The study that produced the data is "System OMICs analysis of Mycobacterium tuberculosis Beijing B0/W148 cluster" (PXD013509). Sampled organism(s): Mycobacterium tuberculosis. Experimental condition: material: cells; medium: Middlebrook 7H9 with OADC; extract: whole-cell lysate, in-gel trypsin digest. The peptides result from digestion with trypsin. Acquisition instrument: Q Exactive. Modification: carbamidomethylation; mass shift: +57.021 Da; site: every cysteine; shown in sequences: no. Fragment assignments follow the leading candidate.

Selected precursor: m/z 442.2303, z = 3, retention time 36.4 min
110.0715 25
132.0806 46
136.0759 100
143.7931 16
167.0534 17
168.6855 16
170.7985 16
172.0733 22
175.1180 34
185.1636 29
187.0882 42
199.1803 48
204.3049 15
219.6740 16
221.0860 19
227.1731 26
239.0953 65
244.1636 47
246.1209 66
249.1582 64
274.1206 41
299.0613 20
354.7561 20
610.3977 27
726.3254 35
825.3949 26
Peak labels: imm(H) at 110.07; y1 at 175.12; a2 at 246.12; b2 at 274.12; y7 at 726.33; y8 at 825.39
Suggested sequence: SWLLVNGAHGDR
Probability correct: 0.90
Modifications: none
Elemental formula: C58H89N19O17
Theoretical neutral mass: 1323.6684 Da
Precursor error: +0.5 ppm
Matched intensity: 25%
Cleavages seen: 4 of 11
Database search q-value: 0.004
Protein match: Citrate lyase subunit beta (mcl1, A0A045K5Y1)
Residues: 28-39
Protein's organism: Mycobacterium tuberculosis